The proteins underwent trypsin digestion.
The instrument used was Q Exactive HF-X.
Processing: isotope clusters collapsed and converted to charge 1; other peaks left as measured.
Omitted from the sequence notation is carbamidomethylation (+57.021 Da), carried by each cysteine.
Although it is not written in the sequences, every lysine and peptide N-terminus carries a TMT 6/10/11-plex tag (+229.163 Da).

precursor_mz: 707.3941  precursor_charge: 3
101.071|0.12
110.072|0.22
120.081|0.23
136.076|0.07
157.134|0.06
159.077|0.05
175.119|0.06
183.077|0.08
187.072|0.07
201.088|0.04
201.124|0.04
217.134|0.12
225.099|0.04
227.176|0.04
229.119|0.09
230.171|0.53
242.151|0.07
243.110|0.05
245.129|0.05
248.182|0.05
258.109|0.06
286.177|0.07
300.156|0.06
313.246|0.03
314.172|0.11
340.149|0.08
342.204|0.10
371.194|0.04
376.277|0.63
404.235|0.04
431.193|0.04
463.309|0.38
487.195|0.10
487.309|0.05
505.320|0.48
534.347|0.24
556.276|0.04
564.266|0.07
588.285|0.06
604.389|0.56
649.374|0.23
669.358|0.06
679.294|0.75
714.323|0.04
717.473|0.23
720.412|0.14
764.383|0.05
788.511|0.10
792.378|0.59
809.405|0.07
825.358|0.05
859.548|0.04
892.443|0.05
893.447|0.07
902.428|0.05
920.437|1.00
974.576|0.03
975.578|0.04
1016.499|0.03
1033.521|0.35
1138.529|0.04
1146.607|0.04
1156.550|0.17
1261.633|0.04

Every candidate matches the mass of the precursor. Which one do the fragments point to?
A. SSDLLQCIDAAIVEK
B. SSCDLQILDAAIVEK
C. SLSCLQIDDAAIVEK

Answer: B
Series b and y, matched ions: 11 for A, 15 for B and 9 for C.

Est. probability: 0.99
Explained peaks: 376.277 [y1+], 505.320 [y2+], 604.389 [y3+], 717.473 [y4+], 788.511 [y5+], 859.548 [y6+], 974.576 [y7+], 404.235 [b2+], 564.266 [b3+], 679.294 [b4+], 792.378 [b5+], 920.437 [b6+], 1033.521 [b7+], 1146.607 [b8+], 1261.633 [b9+], 487.309 [y2-H2O+], 902.428 [b6-H2O+], 1016.499 [b7-NH3+], 764.383 [a5+], 892.443 [a6+], 159.077 [int. DA-CO], 187.072 [int. DA], 201.124 [int. DL-CO], 227.176 [int. IL], 229.119 [int. DL], 242.151 [int. LQ], 258.109 [int. DAA], 300.156 [int. LDA], 342.204 [int. ILD], 371.194 [int. LDAA], 101.071 [Q immonium], 230.171 [whole tag]